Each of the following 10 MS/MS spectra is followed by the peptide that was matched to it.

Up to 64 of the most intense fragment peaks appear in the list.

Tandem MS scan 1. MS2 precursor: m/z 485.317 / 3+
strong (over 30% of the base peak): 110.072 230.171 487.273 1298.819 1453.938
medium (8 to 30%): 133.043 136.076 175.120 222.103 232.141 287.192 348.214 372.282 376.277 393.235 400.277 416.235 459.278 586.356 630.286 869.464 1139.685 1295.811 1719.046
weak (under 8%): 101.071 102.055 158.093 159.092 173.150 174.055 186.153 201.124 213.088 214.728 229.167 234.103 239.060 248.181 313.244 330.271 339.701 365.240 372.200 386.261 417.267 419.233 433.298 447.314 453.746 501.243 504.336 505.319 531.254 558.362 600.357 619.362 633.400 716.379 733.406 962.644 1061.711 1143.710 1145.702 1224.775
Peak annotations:
- 376.277: y1 +K(+229.16)
- 433.298: y2 +G
- 504.336: y3 +A
- 962.644: y5 +TK(+229.16)
- 1061.711: y6 +V
- 393.235: b1 +(+229.16)-Y
- 365.240: a1
- 1453.938: prec
- 136.076: imm(Y)
- 230.171: intact tag
Match: (+229.16)-YVTK(+229.16)AGK(+229.16)
Certainty: 0.90
Chemical formula: C59[13C]12H119N12[15N]3O16
Order not shown by the fragments: T3-K4

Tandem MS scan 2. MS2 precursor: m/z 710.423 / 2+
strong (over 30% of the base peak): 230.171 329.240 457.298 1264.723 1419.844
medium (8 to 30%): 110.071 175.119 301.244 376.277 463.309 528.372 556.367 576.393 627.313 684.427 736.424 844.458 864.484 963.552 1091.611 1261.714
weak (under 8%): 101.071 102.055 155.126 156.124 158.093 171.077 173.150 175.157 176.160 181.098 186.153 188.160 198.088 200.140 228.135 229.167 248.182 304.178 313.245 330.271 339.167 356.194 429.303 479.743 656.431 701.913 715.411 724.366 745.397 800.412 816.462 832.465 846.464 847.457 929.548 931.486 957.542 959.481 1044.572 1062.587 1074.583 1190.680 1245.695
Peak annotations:
- 376.277: y1 +K(+229.16)
- 463.309: y2 +S
- 576.393: y3 +L
- 736.424: y4 +C(+57.02)
- 864.484: y5 +Q
- 963.552: y6 +V
- 1091.611: y7 +Q
- 329.240: b1 +(+229.16)-V
- 457.298: b2 +Q
- 556.367: b3 +V
- 684.427: b4 +Q
- 844.458: b5 +C(+57.02)
- 957.542: b6 +L
- 1044.572: b7 +S
- 847.457: y5-NH3
- 1074.583: y7-NH3
- 301.244: a1
- 429.303: a2
- 528.372: a3
- 656.431: a4
- 816.462: a5
- 929.548: a6
- 701.913: prec-NH3++
- 1419.844: prec
- 200.140: int. QV-CO
- 228.135: int. QV
- 356.194: int. QVQ
- 101.071: imm(Q)
- 230.171: intact tag
Match: (+229.16)-VQVQC(+57.02)LSK(+229.16)
Certainty: 0.99
Chemical formula: C56[13C]8H112N14[15N]2O17S
Order not shown by the fragments: none

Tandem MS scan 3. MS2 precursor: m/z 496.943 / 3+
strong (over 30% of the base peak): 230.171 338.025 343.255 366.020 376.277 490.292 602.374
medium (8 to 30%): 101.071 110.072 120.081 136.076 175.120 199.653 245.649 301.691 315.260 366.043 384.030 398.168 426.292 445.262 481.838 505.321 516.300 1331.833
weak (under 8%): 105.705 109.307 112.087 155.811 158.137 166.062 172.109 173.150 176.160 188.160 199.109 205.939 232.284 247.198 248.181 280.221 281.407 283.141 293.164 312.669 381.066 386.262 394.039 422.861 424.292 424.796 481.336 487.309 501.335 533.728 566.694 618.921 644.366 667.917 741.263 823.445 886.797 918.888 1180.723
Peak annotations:
- 376.277: y1 +K(+229.16)
- 505.321: y2 +E
- 602.374: y3 +P
- 301.691: y3++
- 343.255: b1 +(+229.16)-L
- 490.292: b2 +M(+15.99)
- 644.366: b4 +PG
- 487.309: y2-H2O
- 426.292: b2-CH4SO
- 315.260: a1
- 283.141: int. PGQ
- 398.168: int. PGQD
- 101.071: imm(Q)
- 230.171: intact tag
Match: (+229.16)-LM(+15.99)PGQDPEK(+229.16)
Certainty: 0.99
Chemical formula: C59[13C]8H111N13[15N]2O20S
Order not shown by the fragments: P3-G4, Q5-D6

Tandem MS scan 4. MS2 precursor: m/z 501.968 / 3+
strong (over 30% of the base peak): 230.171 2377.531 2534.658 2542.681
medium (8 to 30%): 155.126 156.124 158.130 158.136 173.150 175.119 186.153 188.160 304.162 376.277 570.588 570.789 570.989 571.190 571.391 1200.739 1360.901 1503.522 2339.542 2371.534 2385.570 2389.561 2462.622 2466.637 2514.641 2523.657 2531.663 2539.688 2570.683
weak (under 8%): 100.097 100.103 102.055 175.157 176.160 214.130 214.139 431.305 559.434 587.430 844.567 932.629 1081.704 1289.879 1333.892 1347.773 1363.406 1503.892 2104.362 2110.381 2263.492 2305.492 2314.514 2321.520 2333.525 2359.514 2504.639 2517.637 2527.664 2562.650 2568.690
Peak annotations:
- 175.119: y1 +R
- 304.162: y2 +E
- 844.567: b4
- 1200.739: b7 +LQD
- 1503.892: prec
- 102.055: imm(E)
- 230.171: intact tag
Match: (+229.16)-SVAK(+229.16)LQDER
Certainty: 0.90
Chemical formula: C59[13C]8H116N16[15N]2O20
Order not shown by the fragments: S1-K4, L5-D7

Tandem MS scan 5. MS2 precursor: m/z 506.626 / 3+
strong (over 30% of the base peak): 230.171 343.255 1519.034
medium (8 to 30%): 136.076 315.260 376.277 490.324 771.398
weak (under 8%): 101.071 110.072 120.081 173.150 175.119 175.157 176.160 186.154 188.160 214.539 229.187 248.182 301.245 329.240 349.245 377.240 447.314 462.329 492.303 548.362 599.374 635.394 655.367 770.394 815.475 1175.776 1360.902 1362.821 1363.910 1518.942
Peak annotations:
- 376.277: y1 +K(+229.16)
- 447.314: y2 +A
- 548.362: y3 +T
- 635.394: y4 +S
- 329.240: b1 +(+229.16)-V
- 492.303: b2 +Y
- 655.367: b3 +Y
- 770.394: b4 +D
- 301.245: a1
- 136.076: imm(Y)
- 230.171: intact tag
Match: (+229.16)-VYYDISTAK(+229.16)
Certainty: 0.99
Chemical formula: C65[13C]8H114N12[15N]2O20
Order not shown by the fragments: none

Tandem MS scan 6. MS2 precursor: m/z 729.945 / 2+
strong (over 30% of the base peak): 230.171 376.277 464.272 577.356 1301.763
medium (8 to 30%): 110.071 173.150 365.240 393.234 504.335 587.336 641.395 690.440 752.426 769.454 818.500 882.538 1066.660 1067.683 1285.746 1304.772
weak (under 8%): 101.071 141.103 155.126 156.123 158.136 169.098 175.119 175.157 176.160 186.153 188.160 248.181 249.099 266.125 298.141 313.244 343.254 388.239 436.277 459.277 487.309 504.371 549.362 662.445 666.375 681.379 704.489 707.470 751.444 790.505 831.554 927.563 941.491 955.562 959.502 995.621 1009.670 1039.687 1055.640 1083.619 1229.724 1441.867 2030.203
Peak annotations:
- 376.277: y1 +K(+229.16)
- 504.335: y2 +Q
- 641.395: y3 +H
- 769.454: y4 +Q
- 882.538: y5 +I
- 995.621: y6 +L
- 1066.660: y7 +A
- 393.234: b1 +(+229.16)-Y
- 464.272: b2 +A
- 577.356: b3 +L
- 690.440: b4 +I
- 818.500: b5 +Q
- 955.562: b6 +H
- 1083.619: b7 +Q
- 487.309: y2-NH3
- 751.444: y4-H2O
- 752.426: y4-NH3
- 365.240: a1
- 436.277: a2
- 549.362: a3
- 662.445: a4
- 790.505: a5
- 927.563: a6
- 266.125: int. QH
- 101.071: imm(Q)
- 110.071: imm(H)
- 230.171: intact tag
Match: (+229.16)-YALIQHQK(+229.16)
Certainty: 0.99
Chemical formula: C62[13C]8H113N15[15N]2O16
Order not shown by the fragments: none

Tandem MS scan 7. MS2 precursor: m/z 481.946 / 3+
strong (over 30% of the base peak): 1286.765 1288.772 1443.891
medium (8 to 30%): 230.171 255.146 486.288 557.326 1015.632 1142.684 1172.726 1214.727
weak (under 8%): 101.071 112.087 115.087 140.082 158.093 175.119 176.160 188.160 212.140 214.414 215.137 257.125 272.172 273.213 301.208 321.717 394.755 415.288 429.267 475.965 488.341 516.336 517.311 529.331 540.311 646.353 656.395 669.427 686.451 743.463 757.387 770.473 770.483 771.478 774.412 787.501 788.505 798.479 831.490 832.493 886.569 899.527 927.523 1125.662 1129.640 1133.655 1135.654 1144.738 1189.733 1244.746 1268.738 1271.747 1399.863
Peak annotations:
- 175.119: y1 +R
- 517.311: y4 +IQT
- 646.353: y5 +E
- 774.412: y6 +Q
- 798.479: b5
- 927.523: b6 +E
- 158.093: y1-NH3
- 757.387: y6-NH3
- 540.311: b3-NH3
- 770.483: a5
- 899.527: a6
- 101.071: imm(Q)
- 112.087: imm(R-NH3)
- 230.171: intact tag
Match: (+229.16)-RGNIQEIQTR
Certainty: 0.90
Chemical formula: C57[13C]4H107N20[15N]O19
Order not shown by the fragments: R1-I4, I7-T9

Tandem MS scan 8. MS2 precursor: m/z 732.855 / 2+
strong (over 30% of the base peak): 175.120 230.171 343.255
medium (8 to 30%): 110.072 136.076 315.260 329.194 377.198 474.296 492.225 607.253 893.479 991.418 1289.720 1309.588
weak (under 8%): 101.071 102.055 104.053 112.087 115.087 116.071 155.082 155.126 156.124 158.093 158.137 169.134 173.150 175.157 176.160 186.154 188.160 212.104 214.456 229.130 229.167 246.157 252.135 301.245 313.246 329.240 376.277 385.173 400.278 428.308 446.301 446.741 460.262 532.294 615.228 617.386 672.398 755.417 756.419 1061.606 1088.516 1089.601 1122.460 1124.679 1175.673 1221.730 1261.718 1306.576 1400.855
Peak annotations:
- 175.120: y1 +R
- 246.157: y2 +A
- 377.198: y3 +M
- 492.225: y4 +D
- 607.253: y5 +D
- 991.418: y9
- 1122.460: y10 +M
- 343.255: b1 +(+229.16)-L
- 474.296: b2 +M
- 672.398: b4 +PT
- 1088.516: b8
- 158.093: y1-NH3
- 229.130: y2-NH3
- 315.260: a1
- 446.301: a2
- 385.173: int. PTAD
- 615.228: int. PTADDD
- 104.053: imm(M)
- 112.087: imm(R-NH3)
- 230.171: intact tag
Match: (+229.16)-LMPTADDDMAR
Certainty: 0.99
Chemical formula: C57[13C]4H102N15[15N]O21S2
Order not shown by the fragments: P3-T4, A5-D6

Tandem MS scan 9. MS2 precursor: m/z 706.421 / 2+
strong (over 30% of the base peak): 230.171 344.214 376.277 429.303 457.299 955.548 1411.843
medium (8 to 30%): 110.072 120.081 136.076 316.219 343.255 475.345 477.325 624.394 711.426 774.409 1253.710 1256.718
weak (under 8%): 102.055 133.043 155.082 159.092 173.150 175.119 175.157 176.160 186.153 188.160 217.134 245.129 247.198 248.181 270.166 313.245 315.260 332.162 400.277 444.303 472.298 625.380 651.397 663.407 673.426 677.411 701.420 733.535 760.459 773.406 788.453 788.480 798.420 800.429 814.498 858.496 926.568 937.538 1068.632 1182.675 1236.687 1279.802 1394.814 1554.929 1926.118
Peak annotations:
- 376.277: y1 +K(+229.16)
- 477.325: y2 +T
- 624.394: y3 +F
- 711.426: y4 +S
- 858.496: y5 +F
- 955.548: y6 +P
- 1068.632: y7 +L
- 344.214: b1 +(+229.16)-N
- 457.299: b2 +L
- 701.420: b4 +PF
- 788.453: b5 +S
- 937.538: y6-H2O
- 316.219: a1
- 429.303: a2
- 673.426: a4
- 760.459: a5
- 1411.843: prec
- 217.134: int. PF-CO
- 245.129: int. PF
- 332.162: int. PFS
- 120.081: imm(F)
- 230.171: intact tag
Match: (+229.16)-NLPFSFTK(+229.16)
Certainty: 0.99
Chemical formula: C62[13C]8H108N12[15N]2O16
Order not shown by the fragments: none

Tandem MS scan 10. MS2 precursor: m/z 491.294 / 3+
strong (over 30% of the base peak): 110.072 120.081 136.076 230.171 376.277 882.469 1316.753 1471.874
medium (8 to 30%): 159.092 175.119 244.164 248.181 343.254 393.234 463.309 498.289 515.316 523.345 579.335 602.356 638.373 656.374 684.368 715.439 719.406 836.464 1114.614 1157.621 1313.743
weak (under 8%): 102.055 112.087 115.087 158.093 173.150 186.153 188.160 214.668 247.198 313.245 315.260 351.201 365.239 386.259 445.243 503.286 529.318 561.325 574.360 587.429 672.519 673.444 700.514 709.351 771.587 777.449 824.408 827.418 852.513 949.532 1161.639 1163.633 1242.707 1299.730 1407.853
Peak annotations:
- 376.277: y1 +K(+229.16)
- 523.345: y2 +F
- 638.373: y3 +D
- 393.234: b1 +(+229.16)-Y
- 579.335: b3 +VS
- 949.532: b6 +VRD
- 777.449: y4-NH3
- 561.325: b3-H2O
- 365.239: a1
- 1471.874: prec
- 112.087: imm(R-NH3)
- 120.081: imm(F)
- 136.076: imm(Y)
- 230.171: intact tag
Match: (+229.16)-YVSVRDFK(+229.16)
Certainty: 0.98
Chemical formula: C63[13C]8H112N14[15N]2O17
Order not shown by the fragments: V2-S3, V4-R5

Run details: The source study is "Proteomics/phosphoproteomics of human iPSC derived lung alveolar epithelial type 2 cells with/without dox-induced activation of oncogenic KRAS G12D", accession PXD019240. Sample species: Homo sapiens. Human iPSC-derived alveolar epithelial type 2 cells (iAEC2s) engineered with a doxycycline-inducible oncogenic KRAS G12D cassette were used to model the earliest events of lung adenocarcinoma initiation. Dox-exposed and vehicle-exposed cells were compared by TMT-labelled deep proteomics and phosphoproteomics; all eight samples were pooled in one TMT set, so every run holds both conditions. Digest: trypsin. Recorded on Q Exactive HF-X. Multiply charged fragments may be listed at their singly charged m/z, since the data were charge-deconvoluted.